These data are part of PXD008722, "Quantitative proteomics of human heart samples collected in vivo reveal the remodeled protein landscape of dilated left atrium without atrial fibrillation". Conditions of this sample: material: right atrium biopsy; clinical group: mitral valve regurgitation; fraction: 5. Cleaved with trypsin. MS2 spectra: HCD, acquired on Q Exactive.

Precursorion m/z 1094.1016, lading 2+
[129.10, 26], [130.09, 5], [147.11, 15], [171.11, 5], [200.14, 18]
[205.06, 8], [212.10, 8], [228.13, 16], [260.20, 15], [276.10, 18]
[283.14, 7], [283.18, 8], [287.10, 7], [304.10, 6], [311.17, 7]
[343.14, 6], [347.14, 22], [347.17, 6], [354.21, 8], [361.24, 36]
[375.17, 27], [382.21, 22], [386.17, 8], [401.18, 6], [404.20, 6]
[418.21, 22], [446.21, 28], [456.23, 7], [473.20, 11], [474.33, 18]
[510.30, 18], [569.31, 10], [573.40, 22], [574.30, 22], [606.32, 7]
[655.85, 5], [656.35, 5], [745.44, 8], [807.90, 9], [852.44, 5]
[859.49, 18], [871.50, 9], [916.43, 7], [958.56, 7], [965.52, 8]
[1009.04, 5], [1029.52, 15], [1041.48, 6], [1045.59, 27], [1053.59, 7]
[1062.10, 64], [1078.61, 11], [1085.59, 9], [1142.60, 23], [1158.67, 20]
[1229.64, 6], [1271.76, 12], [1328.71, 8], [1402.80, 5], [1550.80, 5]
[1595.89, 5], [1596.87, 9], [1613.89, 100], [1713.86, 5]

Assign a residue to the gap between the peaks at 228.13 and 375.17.
Difference 147.04, in line with methionine (M) with oxidation (residue mass 147.04).

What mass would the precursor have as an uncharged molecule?
Taking the proton mass 1.00728 off the m/z and then multiplying by 2 gives 2186.189 Da.

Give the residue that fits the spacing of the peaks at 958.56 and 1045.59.
gap=87.03; residue=serine (S); residue mass=87.03

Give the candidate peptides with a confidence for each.
1) VAGM[+15.9949]AKPNMIISVNGDVITIK [firm, 99%]

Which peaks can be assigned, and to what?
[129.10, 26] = y1-H2O, [130.09, 5] = y1-NH3, [147.11, 15] = y1, [171.11, 5] = b2, [200.14, 18] = a3
[205.06, 8] = internal-GM[+15.9949], [212.10, 8] = internal-PN, [228.13, 16] = b3, [260.20, 15] = y2, [276.10, 18] = internal-AGM[+15.9949]
[283.14, 7] = unknown, [283.18, 8] = unknown, [287.10, 7] = internal-NGD, [304.10, 6] = unknown, [311.17, 7] = b4-CH4SO
[343.14, 6] = internal-PNM, [347.14, 22] = internal-AGM[+15.9949]A, [347.17, 6] = a4, [354.21, 8] = unknown, [361.24, 36] = y3
[375.17, 27] = b4, [382.21, 22] = b5-CH4SO, [386.17, 8] = internal-VNGD, [401.18, 6] = unknown, [404.20, 6] = internal-GM[+15.9949]AK
[418.21, 22] = a5, [446.21, 28] = b5, [456.23, 7] = internal-PNMI, [473.20, 11] = unknown, [474.33, 18] = y4
[510.30, 18] = b6-CH4SO, [569.31, 10] = internal-PNMII, [573.40, 22] = y5, [574.30, 22] = b6, [606.32, 7] = b12-H2O++
[655.85, 5] = b13-H2O++, [656.35, 5] = b13-NH3++, [745.44, 8] = y7, [807.90, 9] = b16++, [852.44, 5] = b9-CH4SO
[859.49, 18] = y8, [871.50, 9] = y16++, [916.43, 7] = b9, [958.56, 7] = y9, [965.52, 8] = b10-CH4SO
[1009.04, 5] = y19++, [1029.52, 15] = b10, [1041.48, 6] = unknown, [1045.59, 27] = y10, [1053.59, 7] = unknown
[1062.10, 64] = parent-CH4SO++, [1078.61, 11] = b11-CH4SO, [1085.59, 9] = parent-NH3++, [1142.60, 23] = b11, [1158.67, 20] = y11
[1229.64, 6] = b12, [1271.76, 12] = y12, [1328.71, 8] = b13, [1402.80, 5] = y13, [1550.80, 5] = b16-CH4SO
[1595.89, 5] = y15-H2O, [1596.87, 9] = y15-NH3, [1613.89, 100] = y15, [1713.86, 5] = b17

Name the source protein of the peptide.
Fatty acid-binding protein, adipocyte (FABP4, P15090), residues 33 to 53.

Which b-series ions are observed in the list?
b2, b3, b4, b5, b6, b9, b10, b11, b12, b13, b16 and b17.

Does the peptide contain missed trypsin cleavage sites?
No missed sites.

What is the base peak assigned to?
m/z 1613.89 represents y15, namely the last 15 residues (PNMIISVNGDVITIK), charge 1+.